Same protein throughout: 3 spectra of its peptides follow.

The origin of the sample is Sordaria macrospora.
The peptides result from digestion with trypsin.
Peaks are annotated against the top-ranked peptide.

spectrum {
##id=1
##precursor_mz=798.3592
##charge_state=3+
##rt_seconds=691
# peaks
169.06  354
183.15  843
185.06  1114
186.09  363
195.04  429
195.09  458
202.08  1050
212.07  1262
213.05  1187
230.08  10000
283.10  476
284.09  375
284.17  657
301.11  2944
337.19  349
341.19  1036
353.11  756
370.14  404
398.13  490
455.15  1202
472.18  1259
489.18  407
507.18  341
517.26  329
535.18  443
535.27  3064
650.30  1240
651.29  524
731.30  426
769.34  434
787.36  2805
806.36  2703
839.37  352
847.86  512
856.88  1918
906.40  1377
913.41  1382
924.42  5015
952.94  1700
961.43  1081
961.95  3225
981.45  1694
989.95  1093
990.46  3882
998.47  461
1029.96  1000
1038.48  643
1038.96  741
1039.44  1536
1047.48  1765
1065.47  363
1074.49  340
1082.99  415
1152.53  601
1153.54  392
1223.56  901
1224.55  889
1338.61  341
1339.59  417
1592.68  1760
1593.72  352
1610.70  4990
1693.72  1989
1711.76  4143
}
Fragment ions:
- 284.17: y2+
- 341.19: y3+
- 535.27: y5+
- 650.30: y6+
- 787.36: y7+
- 924.42: y8+
- 1039.44: y9+
- 1152.53: y10+
- 1223.56: y11+
- 1610.70: y15+
- 1711.76: y16+
- 989.95: y19++
- 230.08: b2+
- 301.11: b3+
- 472.18: b5+
- 769.34: y7-H2O+
- 906.40: y8-H2O+
- 847.86: y16-NH3++
- 952.94: y18-NH3++
- 981.45: y19-NH3++
- 212.07: b2-H2O+
- 213.05: b2-NH3+
- 283.10: b3-H2O+
- 284.09: b3-NH3+
- 398.13: b4-NH3+
- 455.15: b5-NH3+
- 202.08: a2+
- 186.09: int NA
- 195.09: int GH
Best candidate: DNANGPLTGNTDALDHHDGHGHK (99%)

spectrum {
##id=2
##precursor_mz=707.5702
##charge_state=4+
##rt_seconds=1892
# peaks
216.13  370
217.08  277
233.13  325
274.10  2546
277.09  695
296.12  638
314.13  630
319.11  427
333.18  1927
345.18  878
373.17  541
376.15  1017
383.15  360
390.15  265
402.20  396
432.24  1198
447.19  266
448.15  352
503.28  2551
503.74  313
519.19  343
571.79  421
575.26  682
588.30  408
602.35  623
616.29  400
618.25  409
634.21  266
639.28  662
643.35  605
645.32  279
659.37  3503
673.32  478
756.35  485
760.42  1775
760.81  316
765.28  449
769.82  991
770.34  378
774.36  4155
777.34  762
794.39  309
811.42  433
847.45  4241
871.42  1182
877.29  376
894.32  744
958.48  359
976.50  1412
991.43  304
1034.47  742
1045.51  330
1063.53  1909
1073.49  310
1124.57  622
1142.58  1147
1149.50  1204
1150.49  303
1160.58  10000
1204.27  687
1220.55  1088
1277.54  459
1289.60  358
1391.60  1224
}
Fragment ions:
- 333.18: y3+
- 432.24: y4+
- 503.28: y5+
- 602.35: y6+
- 659.37: y7+
- 760.42: y8+
- 847.45: y9+
- 976.50: y10+
- 1063.53: y11+
- 1160.58: y12+
- 1289.60: y13+
- 274.10: b3+
- 373.17: b4+
- 588.30: b6+
- 645.32: b7+
- 774.36: b8+
- 871.42: b9+
- 1034.47: b10+
- 1149.50: b11+
- 575.26: b11++
- 1220.55: b12+
- 639.28: b13++
- 1391.60: b14+
- 769.82: b15++
- 958.48: y10-H2O+
- 1045.51: y11-H2O+
- 1142.58: y12-H2O+
- 571.79: y12-H2O++
- 756.35: b8-H2O+
- 760.81: b15-H2O++
- 345.18: a4+
- 216.13: int SK
- 217.08: int SE
- 277.09: int M[Oxidation]E
- 296.12: int EPS-H2O
- 314.13: int EPS
- 319.11: int GNM[Oxidation]
- 376.15: int PYD
- 390.15: int AGNM[Oxidation]
- 402.20: int SKGE
- 447.19: int GEPY
- 448.15: int GNM[Oxidation]E
- 618.25: int PYDAGN
Best candidate: TGDVSKGEPYDAGNM[Oxidation]EPSESTGVAVGEK (99%)

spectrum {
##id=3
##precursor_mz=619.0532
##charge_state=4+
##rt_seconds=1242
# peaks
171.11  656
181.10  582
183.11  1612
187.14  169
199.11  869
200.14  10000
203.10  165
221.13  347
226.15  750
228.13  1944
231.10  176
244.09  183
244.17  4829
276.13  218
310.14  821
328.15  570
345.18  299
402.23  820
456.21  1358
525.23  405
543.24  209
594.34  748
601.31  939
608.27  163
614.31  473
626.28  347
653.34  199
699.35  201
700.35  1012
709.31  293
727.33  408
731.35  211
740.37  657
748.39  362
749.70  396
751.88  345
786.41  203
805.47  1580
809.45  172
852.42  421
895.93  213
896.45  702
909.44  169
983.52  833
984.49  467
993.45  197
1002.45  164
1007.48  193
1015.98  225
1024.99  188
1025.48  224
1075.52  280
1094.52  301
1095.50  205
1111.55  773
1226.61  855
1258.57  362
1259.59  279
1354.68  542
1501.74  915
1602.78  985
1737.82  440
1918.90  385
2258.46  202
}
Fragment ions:
- 244.17: y2+
- 594.34: y5+
- 809.45: y7+
- 983.52: y9+
- 1226.61: y11+
- 1354.68: y12+
- 1501.74: y13+
- 1602.78: y14+
- 852.42: y15++
- 895.93: y16++
- 1918.90: y17+
- 228.13: b2+
- 226.15: y2-H2O+
- 1015.98: y18-NH3++
- 200.14: a2+
- 181.10: int PT-H2O
- 199.11: int PT
- 203.10: int TT
- 231.10: int TE
- 244.09: int QD
- 276.13: int FQ
- 310.14: int PTE-H2O
- 328.15: int PTE
- 456.21: int PTEQ
- 543.24: int PTEQS
Best candidate: NIPTEQSTTFQDQSSSKHNVPK (99%)

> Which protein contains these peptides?
Uncharacterized protein (SMACR_05340, A0A8S8ZSR6).

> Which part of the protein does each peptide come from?
TGDVSKGEPYDAGNMEPSESTGVAVGEK (52-79), NIPTEQSTTFQDQSSSKHNVPK (241-262), DNANGPLTGNTDALDHHDGHGHK (404-426).

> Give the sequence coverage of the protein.
The covered part amounts to 73 of 442 residues (17%).